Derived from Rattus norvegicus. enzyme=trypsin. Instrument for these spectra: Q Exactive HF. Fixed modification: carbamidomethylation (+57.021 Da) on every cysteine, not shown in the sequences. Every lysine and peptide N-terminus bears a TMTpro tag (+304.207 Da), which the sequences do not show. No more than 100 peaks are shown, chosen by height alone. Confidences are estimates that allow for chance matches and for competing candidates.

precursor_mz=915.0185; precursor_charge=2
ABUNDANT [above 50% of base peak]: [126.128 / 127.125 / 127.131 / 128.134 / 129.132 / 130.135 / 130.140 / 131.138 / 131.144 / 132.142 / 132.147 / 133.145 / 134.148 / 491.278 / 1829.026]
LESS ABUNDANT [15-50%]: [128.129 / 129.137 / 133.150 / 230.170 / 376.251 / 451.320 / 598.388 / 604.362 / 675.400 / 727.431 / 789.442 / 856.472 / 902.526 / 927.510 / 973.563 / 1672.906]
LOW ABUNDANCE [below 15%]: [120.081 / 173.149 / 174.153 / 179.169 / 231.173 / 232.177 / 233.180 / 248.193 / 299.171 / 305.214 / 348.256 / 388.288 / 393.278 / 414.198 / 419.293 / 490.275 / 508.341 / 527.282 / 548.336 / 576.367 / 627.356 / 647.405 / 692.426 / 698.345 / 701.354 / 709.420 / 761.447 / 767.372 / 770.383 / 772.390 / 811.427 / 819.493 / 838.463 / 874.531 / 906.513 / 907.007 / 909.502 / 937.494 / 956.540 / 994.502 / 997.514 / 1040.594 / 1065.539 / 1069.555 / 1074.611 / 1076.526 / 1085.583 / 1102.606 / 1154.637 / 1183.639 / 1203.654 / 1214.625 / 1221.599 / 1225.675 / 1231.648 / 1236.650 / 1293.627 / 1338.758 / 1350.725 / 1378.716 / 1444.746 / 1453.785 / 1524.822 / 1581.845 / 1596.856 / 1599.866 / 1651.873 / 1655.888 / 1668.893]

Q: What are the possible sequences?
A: ADIANLAEEFK (99%)

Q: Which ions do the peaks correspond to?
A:
120.081: imm(F)
126.128: tag reporter
127.125: tag reporter
127.131: tag reporter
128.129: tag reporter
128.134: tag reporter
129.132: tag reporter
129.137: tag reporter
130.135: tag reporter
130.140: tag reporter
131.138: tag reporter
131.144: tag reporter
132.142: tag reporter
132.147: tag reporter
133.145: tag reporter
133.150: tag reporter
134.148: tag reporter
299.171: internal-IAN
305.214: whole tag
348.256: a1
376.251: b1
414.198: internal-DIAN
451.320: y1
491.278: b2
576.367: a3
598.388: y2
604.362: b3
647.405: a4
675.400: b4
709.420: y3-18
727.431: y3
761.447: a5
789.442: b5
838.463: y4-18
856.472: y4
874.531: a6
902.526: b6
906.513: prec-17^2
909.502: y5-18
927.510: y5
956.540: b7-17
973.563: b7
1040.594: y6
1074.611: a8
1085.583: b8-17
1102.606: b8
1154.637: y7
1203.654: a9
1214.625: b9-17
1225.675: y8
1231.648: b9
1338.758: y9
1350.725: a10
1378.716: b10
1453.785: y10
1829.026: prec

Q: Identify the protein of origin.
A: Aconitate hydratase, mitochondrial (Aco2, Q9ER34), residues 313 to 323.

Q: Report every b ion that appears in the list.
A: b1, b2, b3, b4, b5, b6, b7, b8, b9 and b10.

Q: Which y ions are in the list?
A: y1, y2, y3, y4, y5, y6, y7, y8, y9 and y10.